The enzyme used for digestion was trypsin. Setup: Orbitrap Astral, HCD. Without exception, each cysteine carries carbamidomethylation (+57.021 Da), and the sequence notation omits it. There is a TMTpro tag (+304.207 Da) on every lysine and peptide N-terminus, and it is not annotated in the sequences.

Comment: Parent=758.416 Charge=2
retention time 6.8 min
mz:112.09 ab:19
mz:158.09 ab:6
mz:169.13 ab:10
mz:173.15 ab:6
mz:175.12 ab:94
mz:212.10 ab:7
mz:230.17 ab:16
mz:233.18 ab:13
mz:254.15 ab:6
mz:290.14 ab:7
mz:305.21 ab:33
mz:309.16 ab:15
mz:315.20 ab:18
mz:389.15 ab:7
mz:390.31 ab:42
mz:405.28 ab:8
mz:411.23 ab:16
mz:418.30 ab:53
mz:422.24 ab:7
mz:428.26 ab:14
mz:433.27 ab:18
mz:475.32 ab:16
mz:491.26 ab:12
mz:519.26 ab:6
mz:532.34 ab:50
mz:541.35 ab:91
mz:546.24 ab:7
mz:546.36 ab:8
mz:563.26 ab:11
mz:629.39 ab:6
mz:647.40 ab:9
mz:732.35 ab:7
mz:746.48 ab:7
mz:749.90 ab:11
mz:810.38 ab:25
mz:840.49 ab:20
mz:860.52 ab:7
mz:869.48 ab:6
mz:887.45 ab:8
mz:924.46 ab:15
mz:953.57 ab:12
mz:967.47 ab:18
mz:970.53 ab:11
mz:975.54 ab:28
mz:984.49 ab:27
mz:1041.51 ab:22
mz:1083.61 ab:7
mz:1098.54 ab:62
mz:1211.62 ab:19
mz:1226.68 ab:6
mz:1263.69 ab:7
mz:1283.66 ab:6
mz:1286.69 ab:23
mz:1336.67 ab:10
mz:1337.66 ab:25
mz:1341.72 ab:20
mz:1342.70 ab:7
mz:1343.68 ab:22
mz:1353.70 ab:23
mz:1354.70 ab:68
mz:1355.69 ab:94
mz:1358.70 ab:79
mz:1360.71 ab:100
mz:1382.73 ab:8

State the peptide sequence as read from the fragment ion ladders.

The neutral mass of the precursor (m/z 758.416, 2+) is 1514.817 Da.

For the y series, read from the C-terminus and start from water plus a proton (19.018):
y1 175.12: +156.10 = R
y2 290.14: +115.02 = D
y4 563.26: +273.12 = tentatively C(+57.02) + L/I, or S + W, order unknown
y 887.45: +324.19 = a gap, not read here
y 984.49: +97.04 = P
y 1041.51: +57.02 = G
y 1098.54: +57.03 = G
Final y -> MH+: 417.28 = L/I with the terminal +304.21

Here is the b series, read from the N-terminus and starting from a proton (1.007):
b1 418.30: +417.29 = L/I with the terminal +304.21
b2 475.32: +57.02 = G
b3 532.34: +57.02 = G
b4 629.39: +97.05 = P
b6 840.49: +211.10 = tentatively N + P, order unknown
b7 953.57: +113.08 = L/I
b9 1226.68: +273.11 = tentatively C(+57.02) + L/I, or S + W, order unknown
b10 1341.72: +115.04 = D
What is left from the last b ion to MH+ less water: 156.09 = R

Combined: LGGP{211.10}L{273.11}DR. These steps give only the mass of each gap. L is written for L/I.

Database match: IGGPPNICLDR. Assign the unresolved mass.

211.10 = PN (calculated 211.096)
273.11 = C(cam)L (calculated 273.115)
Total: 1514.820 Da calculated, 1514.817 Da from the precursor.

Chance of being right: 0.99
Peak assignments:
112.09,immonium R-NH3
158.09,y1-NH3
175.12,y1
212.10,GGP internal
290.14,y2
305.21,tag ion
309.16,PPN internal
390.31,a1
418.30,b1
422.24,PPNI internal
475.32,b2
532.34,b3
546.24,y4-NH3
563.26,y4
629.39,b4
749.90,prec-NH3²⁺
840.49,b6
887.45,y7
953.57,b7
967.47,y8-NH3
984.49,y8
1041.51,y9
1098.54,y10
1226.68,b9
1341.72,b10